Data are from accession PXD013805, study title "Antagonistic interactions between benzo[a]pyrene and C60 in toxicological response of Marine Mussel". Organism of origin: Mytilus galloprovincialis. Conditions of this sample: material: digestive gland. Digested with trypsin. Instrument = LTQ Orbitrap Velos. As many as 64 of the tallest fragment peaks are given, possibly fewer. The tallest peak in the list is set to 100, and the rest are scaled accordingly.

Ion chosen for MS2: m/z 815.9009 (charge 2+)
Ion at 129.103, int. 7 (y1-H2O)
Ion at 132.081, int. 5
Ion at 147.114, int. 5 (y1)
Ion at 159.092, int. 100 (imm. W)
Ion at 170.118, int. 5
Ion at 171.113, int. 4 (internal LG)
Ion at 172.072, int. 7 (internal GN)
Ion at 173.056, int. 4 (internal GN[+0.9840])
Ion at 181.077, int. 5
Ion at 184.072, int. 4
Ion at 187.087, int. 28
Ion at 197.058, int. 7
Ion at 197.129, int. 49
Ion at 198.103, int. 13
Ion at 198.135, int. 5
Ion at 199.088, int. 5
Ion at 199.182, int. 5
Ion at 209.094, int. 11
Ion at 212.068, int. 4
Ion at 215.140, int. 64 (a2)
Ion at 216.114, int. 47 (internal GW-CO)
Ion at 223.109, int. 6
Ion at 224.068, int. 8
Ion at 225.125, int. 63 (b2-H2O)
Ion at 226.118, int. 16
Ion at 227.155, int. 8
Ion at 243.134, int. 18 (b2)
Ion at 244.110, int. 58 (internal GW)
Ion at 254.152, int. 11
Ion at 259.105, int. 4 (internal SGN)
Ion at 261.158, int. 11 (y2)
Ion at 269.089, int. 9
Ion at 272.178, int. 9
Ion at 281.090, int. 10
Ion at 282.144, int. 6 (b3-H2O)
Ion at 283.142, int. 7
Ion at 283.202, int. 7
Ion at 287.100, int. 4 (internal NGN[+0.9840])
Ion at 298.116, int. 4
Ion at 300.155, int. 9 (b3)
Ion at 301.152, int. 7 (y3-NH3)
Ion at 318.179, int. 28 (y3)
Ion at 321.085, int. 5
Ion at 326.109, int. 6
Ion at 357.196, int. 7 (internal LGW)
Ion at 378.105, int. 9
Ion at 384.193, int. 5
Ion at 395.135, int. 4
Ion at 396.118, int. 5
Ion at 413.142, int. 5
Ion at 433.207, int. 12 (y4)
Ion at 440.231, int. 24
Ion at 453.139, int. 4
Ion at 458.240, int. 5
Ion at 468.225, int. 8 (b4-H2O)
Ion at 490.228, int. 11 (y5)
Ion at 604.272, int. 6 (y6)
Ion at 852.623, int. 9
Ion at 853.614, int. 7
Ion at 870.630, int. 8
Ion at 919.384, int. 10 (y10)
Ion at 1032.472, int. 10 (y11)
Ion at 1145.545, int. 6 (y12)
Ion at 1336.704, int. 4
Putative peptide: ELGWILGSGNNGN[+0.9840]GNK
How sure: 99%
Runners-up: none
Elemental formula: C69H107N21O25; Error: +7.7 ppm; Explained intensity: 60%; Cleavages seen: 11 of 15; Neutral mass: 1629.787 Da; Order taken from the database: E1-L2, G7-N10